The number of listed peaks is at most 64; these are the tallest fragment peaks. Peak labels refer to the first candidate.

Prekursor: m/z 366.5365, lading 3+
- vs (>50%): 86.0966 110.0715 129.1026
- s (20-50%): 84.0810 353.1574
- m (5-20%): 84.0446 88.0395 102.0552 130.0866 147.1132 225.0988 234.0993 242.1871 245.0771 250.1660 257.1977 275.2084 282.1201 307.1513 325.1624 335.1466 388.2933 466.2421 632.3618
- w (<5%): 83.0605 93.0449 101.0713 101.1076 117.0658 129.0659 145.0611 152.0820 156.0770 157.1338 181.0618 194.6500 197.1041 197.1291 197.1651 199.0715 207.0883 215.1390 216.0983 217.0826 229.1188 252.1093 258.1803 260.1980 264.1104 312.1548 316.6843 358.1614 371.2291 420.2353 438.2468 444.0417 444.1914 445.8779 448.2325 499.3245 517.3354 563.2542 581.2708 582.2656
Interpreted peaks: 84.0446 = immonium E-H2O, 84.0810 = immonium K-NH3, 86.0966 = immonium L/I, 88.0395 = immonium D, 101.1076 = immonium K, 102.0552 = immonium E, 110.0715 = immonium H, 129.1026 = y1-H2O, 130.0866 = y1-NH3, 147.1132 = y1, 197.1291 = internal-IT-H2O, 199.0715 = internal-TD-H2O, 215.1390 = internal-IT, 217.0826 = internal-TD, 229.1188 = internal-DL, 234.0993 = b2-H2O, 250.1660 = y4-H2O++, 252.1093 = b2, 257.1977 = y2-H2O, 258.1803 = y2-NH3, 275.2084 = y2, 316.6843 = y5++, 358.1614 = internal-DLE, 371.2291 = internal-LEK, 438.2468 = a4, 448.2325 = b4-H2O, 466.2421 = b4, 499.3245 = y4-H2O, 517.3354 = y4, 563.2542 = b5-H2O, 581.2708 = b5, 632.3618 = y5
Interpretation: HNITDLEKK [80%]; alternatively HNTIDLEKK [15%]
Observed mass: 1096.588 Da

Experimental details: Digestion: trypsin. Peptides were fragmented with HCD and the spectra were recorded on Q Exactive.